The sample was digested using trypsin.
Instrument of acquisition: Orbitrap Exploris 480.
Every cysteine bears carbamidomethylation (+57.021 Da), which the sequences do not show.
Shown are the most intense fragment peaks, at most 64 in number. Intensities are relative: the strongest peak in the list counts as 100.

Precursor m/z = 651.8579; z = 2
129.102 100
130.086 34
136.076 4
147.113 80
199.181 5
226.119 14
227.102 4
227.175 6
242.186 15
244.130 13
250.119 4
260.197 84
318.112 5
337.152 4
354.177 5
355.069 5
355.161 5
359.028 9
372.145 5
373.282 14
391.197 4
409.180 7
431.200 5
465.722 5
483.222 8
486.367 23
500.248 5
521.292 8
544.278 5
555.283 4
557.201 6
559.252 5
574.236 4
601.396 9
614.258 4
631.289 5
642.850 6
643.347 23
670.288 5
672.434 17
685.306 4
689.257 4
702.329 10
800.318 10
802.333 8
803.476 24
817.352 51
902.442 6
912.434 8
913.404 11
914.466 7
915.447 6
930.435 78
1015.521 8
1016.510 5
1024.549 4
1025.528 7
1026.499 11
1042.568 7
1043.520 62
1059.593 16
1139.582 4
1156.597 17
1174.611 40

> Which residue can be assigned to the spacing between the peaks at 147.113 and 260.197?
The gap is 113.084, which matches leucine or isoleucine (L/I), residue mass 113.084.

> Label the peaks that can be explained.
147.11  y1 +K
260.20  y2 +L
373.28  y3 +I
486.37  y4 +L
601.40  y5 +D
672.43  y6 +A
803.48  y7 +M
1059.59  y9 +QQ
1174.61  y10 +D
244.13  b2 +KD
500.25  b4 +QQ
631.29  b5 +M
702.33  b6 +A
817.35  b7 +D
409.18  b7++
930.44  b8 +L
465.72  b8++
1043.52  b9 +I
1156.60  b10 +L
129.10  y1-H2O
130.09  y1-NH3
242.19  y2-H2O
1042.57  y9-NH3
521.29  y9-H2O++
226.12  b2-H2O
227.10  b2-NH3
354.18  b3-H2O
355.16  b3-NH3
483.22  b4-NH3
614.26  b5-NH3
685.31  b6-NH3
800.32  b7-NH3
912.43  b8-H2O
913.40  b8-NH3
1026.50  b9-NH3
1139.58  b10-NH3
902.44  a8
1015.52  a9
642.85  parent-H2O++
643.35  parent-NH3++
199.18  int. LI-CO
227.18  int. LI
318.11  int. MAD
431.20  int. MADL

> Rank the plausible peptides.
#1 KDQQMADLILK (99%)

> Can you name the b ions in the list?
b2, b4, b5, b6, b7, b8, b9 and b10.

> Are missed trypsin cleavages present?
Cleavage was missed after K1, for a total of 1.

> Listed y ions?
y1, y2, y3, y4, y5, y6, y7, y9 and y10.

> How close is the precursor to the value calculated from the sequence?
Against the calculated m/z of 651.8579, the error is -0.1 ppm.